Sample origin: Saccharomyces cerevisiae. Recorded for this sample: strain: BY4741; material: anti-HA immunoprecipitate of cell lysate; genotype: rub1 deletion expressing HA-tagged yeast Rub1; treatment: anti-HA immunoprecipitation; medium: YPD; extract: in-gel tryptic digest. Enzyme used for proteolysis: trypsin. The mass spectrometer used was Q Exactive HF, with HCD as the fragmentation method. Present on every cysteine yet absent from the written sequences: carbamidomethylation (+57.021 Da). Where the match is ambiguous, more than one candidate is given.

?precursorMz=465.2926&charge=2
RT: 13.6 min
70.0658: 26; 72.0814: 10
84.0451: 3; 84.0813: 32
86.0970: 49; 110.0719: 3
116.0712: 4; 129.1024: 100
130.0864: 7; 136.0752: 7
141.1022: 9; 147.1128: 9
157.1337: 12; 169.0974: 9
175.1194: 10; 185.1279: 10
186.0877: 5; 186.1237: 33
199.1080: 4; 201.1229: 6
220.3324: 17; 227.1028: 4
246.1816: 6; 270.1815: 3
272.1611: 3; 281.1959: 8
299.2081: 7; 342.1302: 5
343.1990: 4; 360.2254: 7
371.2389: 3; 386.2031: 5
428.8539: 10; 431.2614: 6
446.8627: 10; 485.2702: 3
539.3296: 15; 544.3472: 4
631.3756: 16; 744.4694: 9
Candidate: GKISLANVK
Reliability: confident
Molecular formula: C41H76N12O12
Precursor mass error: +0.1 ppm
Cleavages seen: 7 of 8
Source protein: ATP-dependent RNA helicase DED1 (DED1, P06634)
Protein's organism: Saccharomyces cerevisiae
Observed mass: 928.571 Da
What each peak is:
- 72.0814: imm V
- 84.0813: imm K-NH3
- 86.0970: imm L/I
- 129.1024: y1-H2O+
- 130.0864: y1-NH3+
- 147.1128: y1+
- 169.0974: b2-NH3+
- 186.1237: b2+
- 246.1816: y2+
- 272.1611: SLA internal
- 281.1959: b3-H2O+
- 299.2081: b3+
- 343.1990: y3-NH3+
- 360.2254: y3+
- 386.2031: SLAN internal
- 431.2614: y4+
- 544.3472: y5+
- 631.3756: y6+
- 744.4694: y7+